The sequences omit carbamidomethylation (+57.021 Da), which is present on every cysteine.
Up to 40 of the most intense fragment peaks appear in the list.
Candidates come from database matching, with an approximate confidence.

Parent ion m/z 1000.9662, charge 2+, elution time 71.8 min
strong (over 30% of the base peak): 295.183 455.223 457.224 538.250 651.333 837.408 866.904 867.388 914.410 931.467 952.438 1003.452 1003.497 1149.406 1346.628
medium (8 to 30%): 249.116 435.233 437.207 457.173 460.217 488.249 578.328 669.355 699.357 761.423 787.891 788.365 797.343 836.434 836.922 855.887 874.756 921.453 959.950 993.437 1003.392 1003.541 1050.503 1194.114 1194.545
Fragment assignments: 538.25 y4 | 651.33 y5 +I | 837.41 y7 +AD | 952.44 y8 +D | 866.90 y14^2+ | 455.22 b3 +(+26)-IEW | 921.45 b7 | 788.37 b13-NH3^2+
Shortlist: {"(+26)-IEWLESHQDADIEDFK": "35%"}
Precursor neutral mass: 1999.918 Da

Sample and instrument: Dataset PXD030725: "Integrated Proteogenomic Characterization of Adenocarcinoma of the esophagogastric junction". Sampled organism(s): Homo sapiens. Conditions of this sample: material: esophagogastric junction tissue. The proteins were cleaved with trypsin. Mass spectrometer used: autoflex.